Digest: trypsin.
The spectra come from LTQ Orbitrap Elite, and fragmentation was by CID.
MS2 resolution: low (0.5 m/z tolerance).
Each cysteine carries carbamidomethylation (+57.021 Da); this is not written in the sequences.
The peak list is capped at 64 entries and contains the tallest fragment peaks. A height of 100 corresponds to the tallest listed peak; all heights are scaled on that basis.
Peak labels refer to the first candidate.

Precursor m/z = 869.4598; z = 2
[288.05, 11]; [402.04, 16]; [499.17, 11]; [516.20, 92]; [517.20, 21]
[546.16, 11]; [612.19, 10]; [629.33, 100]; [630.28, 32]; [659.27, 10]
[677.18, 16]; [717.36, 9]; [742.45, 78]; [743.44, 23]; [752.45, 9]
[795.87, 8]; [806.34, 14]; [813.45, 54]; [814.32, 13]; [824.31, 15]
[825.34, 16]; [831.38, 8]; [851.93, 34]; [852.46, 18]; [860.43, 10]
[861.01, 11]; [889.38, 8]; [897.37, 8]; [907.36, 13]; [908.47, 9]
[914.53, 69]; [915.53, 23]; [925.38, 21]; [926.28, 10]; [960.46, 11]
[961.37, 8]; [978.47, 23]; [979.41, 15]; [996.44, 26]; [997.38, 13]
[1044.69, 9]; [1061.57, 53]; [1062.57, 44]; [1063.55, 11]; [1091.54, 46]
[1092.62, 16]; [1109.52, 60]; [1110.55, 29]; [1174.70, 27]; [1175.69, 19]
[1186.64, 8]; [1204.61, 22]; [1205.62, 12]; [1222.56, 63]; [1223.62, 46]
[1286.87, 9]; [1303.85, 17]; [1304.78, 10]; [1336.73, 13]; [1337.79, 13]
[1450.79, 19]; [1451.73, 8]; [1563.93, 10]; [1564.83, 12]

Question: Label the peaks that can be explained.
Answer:
| m/z | ion |
|---|---|
| 516.20 | y4+ |
| 629.33 | y5+ |
| 742.45 | y6+ |
| 813.45 | y7+ |
| 914.53 | y8+ |
| 1061.57 | y9+ |
| 1174.70 | y10+ |
| 1303.85 | y11+ |
| 1450.79 | y12+ |
| 288.05 | b3+ |
| 677.18 | b6+ |
| 824.31 | b7+ |
| 925.38 | b8+ |
| 996.44 | b9+ |
| 1109.52 | b10+ |
| 1222.56 | b11+ |
| 1336.73 | b12+ |
| 546.16 | b5-H2O+ |
| 659.27 | b6-H2O+ |
| 806.34 | b7-H2O+ |
| 907.36 | b8-H2O+ |
| 978.47 | b9-H2O+ |
| 1091.54 | b10-H2O+ |
| 1204.61 | b11-H2O+ |
| 897.37 | a8+ |
| 860.43 | precursor-H2O++ |
| 517.20 | y4+ M+1 |
| 630.28 | y5+ M+1 |
| 743.44 | y6+ M+1 |
| 814.32 | y7+ M+1 |
| 908.47 | b8-H2O+ M+1 |
| 915.53 | y8+ M+1 |
| 926.28 | b8+ M+1 |
| 979.41 | b9-H2O+ M+1 |
| 997.38 | b9+ M+1 |
| 1062.57 | y9+ M+1 |
| 1092.62 | b10-H2O+ M+1 |
| 1110.55 | b10+ M+1 |
| 1175.69 | y10+ M+1 |
| 1205.62 | b11-H2O+ M+1 |
| 1223.62 | b11+ M+1 |
| 1304.78 | y11+ M+1 |
| 1337.79 | b12+ M+1 |
| 1451.73 | y12+ M+1 |

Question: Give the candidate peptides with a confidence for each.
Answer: SEAFELFTALLNNLR (almost certain)

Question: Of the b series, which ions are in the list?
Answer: b3, b6, b7, b8, b9, b10, b11 and b12.